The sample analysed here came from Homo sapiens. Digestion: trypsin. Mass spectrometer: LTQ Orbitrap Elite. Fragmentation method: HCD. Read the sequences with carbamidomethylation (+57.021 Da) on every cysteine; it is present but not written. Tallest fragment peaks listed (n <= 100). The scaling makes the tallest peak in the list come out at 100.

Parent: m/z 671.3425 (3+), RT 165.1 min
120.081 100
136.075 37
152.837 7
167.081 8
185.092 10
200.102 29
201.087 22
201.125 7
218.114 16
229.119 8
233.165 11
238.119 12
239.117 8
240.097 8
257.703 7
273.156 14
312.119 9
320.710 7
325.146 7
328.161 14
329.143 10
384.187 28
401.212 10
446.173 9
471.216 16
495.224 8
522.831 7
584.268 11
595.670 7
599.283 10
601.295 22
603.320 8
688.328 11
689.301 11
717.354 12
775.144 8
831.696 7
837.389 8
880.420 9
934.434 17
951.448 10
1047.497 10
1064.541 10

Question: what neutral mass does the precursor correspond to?
It is 2011.006 Da, since (m/z − 1.00728) × 3 gives that value.

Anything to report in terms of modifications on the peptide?
No modifications to list.

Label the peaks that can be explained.
imm. F 120.081, imm. Y 136.075, int(SP-H2O) 167.081, int(SP) 185.092, y2-H2O 200.102, y2-NH3 201.087, a2 201.125, y2 218.114, b2 229.119, y3-H2O 328.161, y3-NH3 329.143, int(PSAQ) 384.187, y6-NH3 584.268, y6 601.295, b5 603.320, y7 688.328, b6 717.354, b7 880.420, b8-NH3 934.434, b8 951.448, b9 1064.541

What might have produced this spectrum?
IDFLNNYALFLSPSAQQA (prob. 99%)